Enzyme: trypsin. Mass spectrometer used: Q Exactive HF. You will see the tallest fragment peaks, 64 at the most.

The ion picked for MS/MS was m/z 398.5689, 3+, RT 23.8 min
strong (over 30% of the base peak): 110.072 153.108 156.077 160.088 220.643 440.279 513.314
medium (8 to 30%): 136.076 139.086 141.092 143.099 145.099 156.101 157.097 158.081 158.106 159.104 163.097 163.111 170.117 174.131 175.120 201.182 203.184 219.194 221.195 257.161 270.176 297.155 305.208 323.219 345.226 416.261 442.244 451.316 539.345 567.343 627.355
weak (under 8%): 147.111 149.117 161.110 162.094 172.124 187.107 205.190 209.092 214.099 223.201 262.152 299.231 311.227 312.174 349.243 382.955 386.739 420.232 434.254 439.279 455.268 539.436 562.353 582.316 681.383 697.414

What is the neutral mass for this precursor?
(m/z − 1.00728) × 3 = 1192.685 Da.

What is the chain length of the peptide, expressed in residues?
Its length is 8 residues.

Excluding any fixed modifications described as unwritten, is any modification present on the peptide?
Yes (an iTRAQ 8-plex tag on the N-terminus).

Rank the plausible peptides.
[+304.2054]-YVNPAGIR (high, 95%)

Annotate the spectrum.
y1+: 175.120
y3+: 345.226
y4+: 416.261
y5+: 513.314
y5++: 257.161
y6+: 627.355
b2+: 567.343
b3+: 681.383
a1+: 440.279
a2+: 539.345
immonium Y: 136.076

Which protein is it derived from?
protein-glutamine gamma-glutamyltransferase (A8QL63), residues 377 to 384 (other genes whose proteins hold it: 1).

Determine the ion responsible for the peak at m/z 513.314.
m/z 513.314 is due to y5+, that is, the last 5 residues (PAGIR), charge 1+.

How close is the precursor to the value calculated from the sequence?
We calculate m/z 398.5696, so the error is -1.9 ppm.

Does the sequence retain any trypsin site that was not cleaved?
Missed cleavages: none.